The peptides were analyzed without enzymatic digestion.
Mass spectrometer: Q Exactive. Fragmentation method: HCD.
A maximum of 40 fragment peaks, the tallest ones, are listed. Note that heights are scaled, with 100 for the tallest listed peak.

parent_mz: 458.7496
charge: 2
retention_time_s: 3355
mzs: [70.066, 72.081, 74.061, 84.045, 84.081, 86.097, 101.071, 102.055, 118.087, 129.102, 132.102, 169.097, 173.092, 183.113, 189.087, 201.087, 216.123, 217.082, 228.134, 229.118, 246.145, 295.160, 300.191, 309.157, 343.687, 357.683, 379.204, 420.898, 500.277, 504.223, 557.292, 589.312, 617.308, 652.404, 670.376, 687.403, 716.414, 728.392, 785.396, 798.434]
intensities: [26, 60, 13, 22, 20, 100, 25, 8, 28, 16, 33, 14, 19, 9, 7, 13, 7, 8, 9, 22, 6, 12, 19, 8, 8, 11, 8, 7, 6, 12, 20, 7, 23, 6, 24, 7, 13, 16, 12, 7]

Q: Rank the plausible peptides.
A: AEM[Oxidation]RIPAL
Confidence: 98%
Next best: none close

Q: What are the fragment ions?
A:
70.066  immonium P
84.045  immonium E-H2O
86.097  immonium L/I
102.055  immonium E
132.102  y1+
169.097  internal-PA
173.092  a2+
201.087  b2+
300.191  y3+
309.157  b5++
357.683  b6++
504.223  b4+
589.312  a5+
617.308  b5+
716.414  y6+
785.396  b7+